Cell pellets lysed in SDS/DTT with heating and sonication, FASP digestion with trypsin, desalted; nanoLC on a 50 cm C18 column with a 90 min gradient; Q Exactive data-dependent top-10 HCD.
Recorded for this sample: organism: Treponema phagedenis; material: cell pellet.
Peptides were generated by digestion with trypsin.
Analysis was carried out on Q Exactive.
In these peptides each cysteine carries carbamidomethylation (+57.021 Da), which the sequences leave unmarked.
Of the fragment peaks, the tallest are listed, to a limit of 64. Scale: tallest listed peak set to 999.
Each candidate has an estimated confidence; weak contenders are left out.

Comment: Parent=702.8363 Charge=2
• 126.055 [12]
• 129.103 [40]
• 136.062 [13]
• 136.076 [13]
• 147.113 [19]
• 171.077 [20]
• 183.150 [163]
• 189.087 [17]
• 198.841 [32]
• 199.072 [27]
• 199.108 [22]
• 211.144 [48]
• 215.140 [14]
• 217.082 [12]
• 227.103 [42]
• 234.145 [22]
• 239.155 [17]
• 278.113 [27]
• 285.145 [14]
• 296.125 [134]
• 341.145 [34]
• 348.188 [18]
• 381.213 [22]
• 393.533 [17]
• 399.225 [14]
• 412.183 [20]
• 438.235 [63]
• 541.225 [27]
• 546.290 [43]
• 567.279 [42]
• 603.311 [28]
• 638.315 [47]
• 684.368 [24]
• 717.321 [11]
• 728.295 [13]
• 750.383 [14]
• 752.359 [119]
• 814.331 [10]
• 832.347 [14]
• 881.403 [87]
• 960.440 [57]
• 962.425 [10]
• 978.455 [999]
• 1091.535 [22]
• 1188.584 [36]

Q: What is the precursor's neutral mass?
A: By the relation M = (m/z − 1.00728) × 2, M is 1403.658 Da.

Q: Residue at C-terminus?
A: Lysine, K.

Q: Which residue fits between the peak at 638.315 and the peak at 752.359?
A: Here the gap is 114.044, a match for asparagine (N) with its residue mass of 114.043.

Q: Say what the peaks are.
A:
147.11,y1
234.15,y2
381.21,y3
438.24,y4
567.28,y5
638.32,y6
752.36,y7
881.40,y8
978.46,y9
1091.54,y10
1188.58,y11
217.08,b2
129.10,y1-18
960.44,y9-18
199.07,b2-18
296.13,b3-18
189.09,a2
183.15,internal PL-28
199.11,internal PE-28
211.14,internal PL
227.10,internal PE
341.15,internal PEN
412.18,internal PENA
541.23,internal PENAE

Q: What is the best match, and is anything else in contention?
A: ESPLPENAEGFSK (secure)

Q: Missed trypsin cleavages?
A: No missed sites.

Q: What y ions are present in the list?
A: y1, y2, y3, y4, y5, y6, y7, y8, y9, y10 and y11.

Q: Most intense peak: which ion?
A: The peak at m/z 978.455 comes from y9, that is, the last 9 residues (PENAEGFSK), charge 1+.

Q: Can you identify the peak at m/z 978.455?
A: The ion observed at m/z 978.455 is y9. It represents the last 9 residues (PENAEGFSK), charge 1+.